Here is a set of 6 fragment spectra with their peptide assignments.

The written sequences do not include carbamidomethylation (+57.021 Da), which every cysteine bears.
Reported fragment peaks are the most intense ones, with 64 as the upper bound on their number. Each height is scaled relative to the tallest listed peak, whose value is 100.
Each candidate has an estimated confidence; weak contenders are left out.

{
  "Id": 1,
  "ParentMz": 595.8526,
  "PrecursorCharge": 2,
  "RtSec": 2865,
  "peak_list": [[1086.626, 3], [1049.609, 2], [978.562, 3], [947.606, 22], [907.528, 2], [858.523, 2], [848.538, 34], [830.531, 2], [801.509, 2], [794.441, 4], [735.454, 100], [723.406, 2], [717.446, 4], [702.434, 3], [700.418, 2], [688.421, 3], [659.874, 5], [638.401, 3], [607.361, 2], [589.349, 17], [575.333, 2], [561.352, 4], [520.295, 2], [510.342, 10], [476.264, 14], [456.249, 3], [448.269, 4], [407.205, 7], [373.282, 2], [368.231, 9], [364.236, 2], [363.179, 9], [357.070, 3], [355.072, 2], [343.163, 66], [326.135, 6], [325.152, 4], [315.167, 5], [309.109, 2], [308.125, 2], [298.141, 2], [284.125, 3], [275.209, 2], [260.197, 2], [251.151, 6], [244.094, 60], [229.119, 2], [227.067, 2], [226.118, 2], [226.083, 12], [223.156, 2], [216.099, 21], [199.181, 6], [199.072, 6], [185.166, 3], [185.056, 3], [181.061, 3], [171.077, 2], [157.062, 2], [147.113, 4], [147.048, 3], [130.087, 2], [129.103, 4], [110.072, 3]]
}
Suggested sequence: NEVIPQHLLK, 99%
Mods: none
Chemical formula: C54H91N15O15
Calculated mass: 1189.6819 Da
Error: +7.3 ppm
Explained intensity: 81%
Observed mass: 1189.691 Da
Explained peaks:
  110.072 imm H
  129.103 y1-H2O
  130.087 y1-NH3
  147.113 y1
  216.099 a2
  223.156 internal HL-CO
  226.083 b2-H2O
  226.118 internal PQ
  227.067 b2-NH3
  229.119 internal EV
  244.094 b2
  251.151 internal HL
  260.197 y2
  315.167 a3
  325.152 b3-H2O
  326.135 b3-NH3
  343.163 b3
  363.179 internal PQH
  364.236 internal HLL
  368.231 y6^2+
  373.282 y3
  456.249 b4
  476.264 internal IPQH
  510.342 y4
  589.349 internal PQHLL
  638.401 y5
  735.454 y6
  848.538 y7
  947.606 y8

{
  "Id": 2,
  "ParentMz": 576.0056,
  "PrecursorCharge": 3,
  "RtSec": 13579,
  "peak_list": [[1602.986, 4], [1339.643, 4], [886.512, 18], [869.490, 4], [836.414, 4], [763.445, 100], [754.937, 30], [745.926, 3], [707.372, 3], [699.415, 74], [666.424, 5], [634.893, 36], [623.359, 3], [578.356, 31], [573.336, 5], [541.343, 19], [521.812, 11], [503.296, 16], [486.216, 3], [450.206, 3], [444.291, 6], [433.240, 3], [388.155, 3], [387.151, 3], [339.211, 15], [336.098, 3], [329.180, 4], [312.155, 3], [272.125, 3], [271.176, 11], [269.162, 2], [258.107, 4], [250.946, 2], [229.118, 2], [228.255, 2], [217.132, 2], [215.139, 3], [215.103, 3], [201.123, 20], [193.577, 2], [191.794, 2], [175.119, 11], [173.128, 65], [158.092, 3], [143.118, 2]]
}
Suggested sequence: SLQELLRPTFPGVIR, 99%
Mods: none
Chemical formula: C79H132N22O21
Calculated mass: 1724.9937 Da
Error: +0.7 ppm
Explained intensity: 81%
Observed mass: 1724.995 Da
Explained peaks:
  158.092 y1-NH3
  173.128 a2
  175.119 y1
  201.123 b2
  258.107 internal QE
  271.176 y5^2+
  312.155 b3-NH3
  329.180 b3
  444.291 y4
  521.812 y9^2+
  541.343 y5
  578.356 y10^2+
  634.893 y11^2+
  699.415 y12^2+
  754.937 y13-NH3^2+
  763.445 y13^2+
  869.490 y8-NH3
  886.512 y8

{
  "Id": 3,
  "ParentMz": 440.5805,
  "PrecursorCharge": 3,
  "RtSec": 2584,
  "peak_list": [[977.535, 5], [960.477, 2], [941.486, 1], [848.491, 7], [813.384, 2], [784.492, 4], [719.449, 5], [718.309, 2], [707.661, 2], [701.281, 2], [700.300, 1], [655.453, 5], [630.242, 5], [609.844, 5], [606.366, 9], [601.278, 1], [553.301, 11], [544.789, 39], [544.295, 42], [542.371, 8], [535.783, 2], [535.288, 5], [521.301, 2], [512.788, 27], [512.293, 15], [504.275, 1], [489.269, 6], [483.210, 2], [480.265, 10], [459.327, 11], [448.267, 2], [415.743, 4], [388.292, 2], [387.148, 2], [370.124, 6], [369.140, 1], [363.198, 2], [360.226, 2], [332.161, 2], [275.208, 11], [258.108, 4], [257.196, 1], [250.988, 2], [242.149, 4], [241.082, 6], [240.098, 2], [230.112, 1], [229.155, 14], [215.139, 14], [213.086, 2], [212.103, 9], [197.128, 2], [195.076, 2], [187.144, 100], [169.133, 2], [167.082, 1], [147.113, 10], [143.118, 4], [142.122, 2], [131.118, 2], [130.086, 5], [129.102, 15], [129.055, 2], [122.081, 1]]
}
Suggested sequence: TLQEELM(+15.99)ALKK, 99%
Mods: oxidation on M7
Chemical formula: C57H102N14O19S
Calculated mass: 1318.7166 Da
Error: +2.3 ppm
Explained intensity: 71%
Observed mass: 1318.720 Da
Explained peaks:
  129.102 y1-H2O
  130.086 y1-NH3
  147.113 y1
  187.144 a2
  197.128 b2-H2O
  215.139 b2
  230.112 internal QE-CO
  240.098 internal QE-H2O
  242.149 internal LQ
  257.196 y2-H2O
  258.108 internal QE
  275.208 y2
  332.161 internal LM(+15.99)A
  360.226 y6^2+
  388.292 y3
  415.743 y7-H2O^2+
  459.327 y4
  480.265 y8-H2O^2+
  489.269 y8^2+
  521.301 y9-CH4SO^2+
  544.295 y9-H2O^2+
  544.789 y9-NH3^2+
  553.301 y9^2+
  601.278 b5
  606.366 y5
  609.844 y10^2+
  655.453 y6-CH4SO
  719.449 y6
  784.492 y7-CH4SO
  848.491 y7
  977.535 y8

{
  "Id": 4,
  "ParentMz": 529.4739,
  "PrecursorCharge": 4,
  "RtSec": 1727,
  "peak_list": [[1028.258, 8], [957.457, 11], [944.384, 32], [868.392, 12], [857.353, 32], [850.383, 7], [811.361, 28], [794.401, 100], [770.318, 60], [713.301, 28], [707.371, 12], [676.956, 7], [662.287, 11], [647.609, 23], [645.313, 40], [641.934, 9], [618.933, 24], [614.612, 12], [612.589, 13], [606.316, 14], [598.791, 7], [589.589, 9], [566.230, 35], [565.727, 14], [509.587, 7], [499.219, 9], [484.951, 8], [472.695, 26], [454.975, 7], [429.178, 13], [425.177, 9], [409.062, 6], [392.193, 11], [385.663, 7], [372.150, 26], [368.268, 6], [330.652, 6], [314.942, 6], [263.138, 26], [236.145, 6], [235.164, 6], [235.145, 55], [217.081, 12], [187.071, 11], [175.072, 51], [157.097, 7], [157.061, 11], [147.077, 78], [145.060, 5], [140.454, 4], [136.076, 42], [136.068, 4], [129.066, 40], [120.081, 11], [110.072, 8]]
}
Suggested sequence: SSSSGQHGSGLGESSGFGHHES, 90%
Mods: none
Chemical formula: C84H123N29O36
Calculated mass: 2113.8686 Da
Error: -1.0 ppm
Explained intensity: 46%
Observed mass: 2113.866 Da
Explained peaks:
  110.072 imm H
  120.081 imm F
  145.060 internal SG
  147.077 a2
  157.061 b2-H2O
  175.072 b2
  187.071 internal GE
  217.081 y2-H2O
  372.150 y3
  385.663 y7^2+
  429.178 y8^2+
  472.695 y9^2+
  565.727 y11^2+
  566.230 y5
  589.589 y18^3+
  647.609 y20^3+
  713.301 y6
  770.318 y7
  857.353 y8
  944.384 y9

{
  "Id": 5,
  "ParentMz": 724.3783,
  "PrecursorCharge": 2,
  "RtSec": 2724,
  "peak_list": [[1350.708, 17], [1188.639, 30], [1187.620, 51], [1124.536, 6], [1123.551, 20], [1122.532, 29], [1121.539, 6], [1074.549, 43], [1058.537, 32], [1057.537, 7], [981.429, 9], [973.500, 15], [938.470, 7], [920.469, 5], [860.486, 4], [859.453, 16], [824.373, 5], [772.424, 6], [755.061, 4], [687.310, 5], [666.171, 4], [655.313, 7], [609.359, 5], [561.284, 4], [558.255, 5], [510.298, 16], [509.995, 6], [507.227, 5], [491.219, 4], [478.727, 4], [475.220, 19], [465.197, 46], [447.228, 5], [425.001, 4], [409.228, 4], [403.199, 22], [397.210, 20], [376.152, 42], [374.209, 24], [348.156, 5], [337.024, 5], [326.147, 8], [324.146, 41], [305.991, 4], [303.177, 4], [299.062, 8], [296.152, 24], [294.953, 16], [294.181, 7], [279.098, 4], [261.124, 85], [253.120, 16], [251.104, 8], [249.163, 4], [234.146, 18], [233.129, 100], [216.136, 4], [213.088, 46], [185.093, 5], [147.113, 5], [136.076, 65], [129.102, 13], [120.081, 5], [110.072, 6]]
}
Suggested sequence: PYLTNSYVLYSK, 99%
Mods: none
Chemical formula: C69H102N14O20
Calculated mass: 1446.7395 Da
Error: +1.8 ppm
Explained intensity: 49%
Observed mass: 1446.742 Da
Explained peaks:
  129.102 y1-H2O
  136.076 imm Y
  147.113 y1
  216.136 y2-H2O
  233.129 a2
  234.146 y2
  251.104 internal SY
  261.124 b2
  374.209 b3
  397.210 y3
  510.298 y4
  609.359 y5
  772.424 y6
  859.453 y7
  938.470 b8
  973.500 y8
  1057.537 y9-NH3
  1074.549 y9
  1187.620 y10
  1350.708 y11

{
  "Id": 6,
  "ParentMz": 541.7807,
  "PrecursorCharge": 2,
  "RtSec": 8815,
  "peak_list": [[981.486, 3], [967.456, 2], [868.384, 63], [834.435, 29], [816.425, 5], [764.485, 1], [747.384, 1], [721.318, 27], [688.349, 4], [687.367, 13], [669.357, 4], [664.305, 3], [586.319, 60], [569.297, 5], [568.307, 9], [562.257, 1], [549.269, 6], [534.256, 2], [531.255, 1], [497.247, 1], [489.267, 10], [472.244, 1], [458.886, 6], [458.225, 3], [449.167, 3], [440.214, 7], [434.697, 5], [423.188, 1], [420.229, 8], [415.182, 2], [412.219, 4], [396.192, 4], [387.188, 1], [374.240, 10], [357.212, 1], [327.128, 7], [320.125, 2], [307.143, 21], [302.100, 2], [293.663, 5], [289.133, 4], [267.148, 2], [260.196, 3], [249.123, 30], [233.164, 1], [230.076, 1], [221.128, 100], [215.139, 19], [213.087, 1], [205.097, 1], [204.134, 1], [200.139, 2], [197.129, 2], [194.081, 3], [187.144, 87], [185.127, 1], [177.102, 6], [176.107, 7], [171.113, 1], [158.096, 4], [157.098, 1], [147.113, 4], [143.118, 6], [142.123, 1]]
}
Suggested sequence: TFFTPN(+0.98)NIK, 98%
Mods: deamidation on N6
Chemical formula: C51H75N11O15
Calculated mass: 1081.5444 Da
Error: +2.2 ppm
Explained intensity: 47%
Observed mass: 1081.547 Da
Explained peaks:
  147.113 y1
  213.087 internal PN(+0.98)
  221.128 a2
  230.076 internal N(+0.98)N
  249.123 b2
  260.196 y2
  293.663 y5^2+
  327.128 internal PN(+0.98)N
  357.212 y3-NH3
  374.240 y3
  396.192 b3
  440.214 internal PN(+0.98)NI
  472.244 y4-NH3
  489.267 y4
  569.297 y5-NH3
  586.319 y5
  669.357 y6-H2O
  687.367 y6
  816.425 y7-H2O
  834.435 y7

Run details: Organism of origin: Homo sapiens. Fragmentation | HCD.